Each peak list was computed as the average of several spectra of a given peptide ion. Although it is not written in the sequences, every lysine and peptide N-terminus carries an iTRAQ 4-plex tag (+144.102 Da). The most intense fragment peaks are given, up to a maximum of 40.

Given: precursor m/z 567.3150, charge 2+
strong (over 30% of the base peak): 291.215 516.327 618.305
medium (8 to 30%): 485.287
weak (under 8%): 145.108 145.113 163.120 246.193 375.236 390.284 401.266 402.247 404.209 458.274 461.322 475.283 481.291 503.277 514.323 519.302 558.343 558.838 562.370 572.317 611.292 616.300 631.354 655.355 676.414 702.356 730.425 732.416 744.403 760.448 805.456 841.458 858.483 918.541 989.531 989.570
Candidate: MQVDPQK [confident]
Modifications: only the fixed ones
Assigned peaks: 516.327 y3, 618.305 b4, 291.215 y1, 145.108 cleaved tag, 503.277 b3, 402.247 y2-NH3, 631.354 y4, 404.209 b2, 858.483 y6, 730.425 y5, 841.458 y6-NH3, 475.283 a3, 401.266 y2-H2O

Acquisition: The sample was sourced from Plasmodium falciparum. Fragmentation was done with HCD.